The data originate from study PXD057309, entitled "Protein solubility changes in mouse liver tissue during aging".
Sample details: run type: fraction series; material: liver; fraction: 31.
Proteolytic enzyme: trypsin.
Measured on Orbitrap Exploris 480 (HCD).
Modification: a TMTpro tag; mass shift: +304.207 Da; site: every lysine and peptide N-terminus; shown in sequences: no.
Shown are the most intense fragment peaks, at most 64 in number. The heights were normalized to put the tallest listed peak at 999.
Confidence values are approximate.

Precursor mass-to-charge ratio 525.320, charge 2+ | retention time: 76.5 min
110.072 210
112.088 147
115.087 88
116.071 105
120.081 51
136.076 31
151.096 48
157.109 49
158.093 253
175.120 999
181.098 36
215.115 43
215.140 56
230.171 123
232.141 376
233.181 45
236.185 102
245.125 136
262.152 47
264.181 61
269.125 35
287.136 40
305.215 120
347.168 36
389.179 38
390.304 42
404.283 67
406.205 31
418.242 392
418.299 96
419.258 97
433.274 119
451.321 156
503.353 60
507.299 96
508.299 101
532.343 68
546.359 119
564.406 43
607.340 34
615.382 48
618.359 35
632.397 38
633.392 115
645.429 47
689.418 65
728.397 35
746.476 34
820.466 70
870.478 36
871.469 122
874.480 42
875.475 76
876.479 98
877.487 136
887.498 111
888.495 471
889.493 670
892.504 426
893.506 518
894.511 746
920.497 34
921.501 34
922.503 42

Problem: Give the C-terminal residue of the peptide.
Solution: It is arginine (R).

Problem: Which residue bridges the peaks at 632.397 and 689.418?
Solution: The residue mass of glycine (G) is 57.021, which matches the gap of 57.021.

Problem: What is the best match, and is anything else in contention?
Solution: LVDGVSR
Est. probability: 99%

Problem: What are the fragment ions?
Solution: 112.088 -> immonium R-NH3 | 157.109 -> y_1-H2O | 158.093 -> y_1-NH3 | 175.120 -> y_1 | 245.125 -> y_2-NH3 | 262.152 -> y_2 | 305.215 -> tag ion | 390.304 -> a_1 | 418.242 -> y_4 | 418.299 -> b_1 | 632.397 -> b_3 | 689.418 -> b_4

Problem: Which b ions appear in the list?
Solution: b1, b3 and b4.

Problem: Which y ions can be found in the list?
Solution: y1, y2 and y4.

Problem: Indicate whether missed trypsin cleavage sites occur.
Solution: Zero.